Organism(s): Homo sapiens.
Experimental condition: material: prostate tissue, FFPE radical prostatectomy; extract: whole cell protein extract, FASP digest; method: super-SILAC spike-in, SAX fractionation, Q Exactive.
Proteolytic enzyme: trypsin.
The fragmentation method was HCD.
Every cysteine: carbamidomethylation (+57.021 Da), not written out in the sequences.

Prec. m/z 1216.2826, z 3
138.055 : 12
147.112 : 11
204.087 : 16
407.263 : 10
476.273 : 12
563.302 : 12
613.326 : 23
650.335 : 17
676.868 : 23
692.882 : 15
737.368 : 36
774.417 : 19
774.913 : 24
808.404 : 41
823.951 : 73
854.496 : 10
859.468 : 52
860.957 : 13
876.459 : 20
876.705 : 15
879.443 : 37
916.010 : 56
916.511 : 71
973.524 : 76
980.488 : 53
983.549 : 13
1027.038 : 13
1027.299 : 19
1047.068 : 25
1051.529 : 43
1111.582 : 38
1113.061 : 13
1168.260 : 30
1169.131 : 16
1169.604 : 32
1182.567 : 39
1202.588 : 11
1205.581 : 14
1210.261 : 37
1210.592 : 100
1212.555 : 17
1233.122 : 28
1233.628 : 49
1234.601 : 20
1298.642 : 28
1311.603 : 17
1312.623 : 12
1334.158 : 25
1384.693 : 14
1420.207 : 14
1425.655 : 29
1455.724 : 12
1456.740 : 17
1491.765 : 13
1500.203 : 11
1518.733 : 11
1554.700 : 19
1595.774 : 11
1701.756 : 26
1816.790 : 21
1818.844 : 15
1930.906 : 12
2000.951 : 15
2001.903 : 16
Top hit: EIVRDIKEKLCYVALDFENEMATAASSSSLEK
Estimated confidence: confident
Modifications: only the fixed ones
Molecular formula: C157H256N40O55S2
Calculated mass: 3645.7906 Da
Intensity explained: 73%
Bonds covered: 21 of 31
Residues whose order the peaks leave open: E1-D5, I6-E8, K9-C11, S29-E31
Matched peaks: y1 147.112; y4 476.273; y5 563.302; b5 613.326; y6 650.335; b11²⁺ 692.882; y7 737.368; b12²⁺ 774.417; b12²⁺ iso1 774.913; y8 808.404; b13²⁺ 823.951; b14²⁺ 859.468; y9 879.443; b15²⁺ 916.010; b15²⁺ iso1 916.511; b16²⁺ 973.524; y10 980.488; b8 983.549; b17²⁺ 1047.068; y11 1051.529; b18²⁺ 1111.582; y12 1182.567; p-H2O³⁺ 1210.261; p-NH3³⁺ 1210.592; b20²⁺ 1233.122; b20²⁺ iso1 1233.628; b21²⁺ 1298.642; y13 1311.603; b22²⁺ 1334.158; b23²⁺ 1384.693; b24²⁺ 1420.207; y14 1425.655; b25²⁺ 1455.724; y15 1554.700; y16 1701.756; y17 1816.790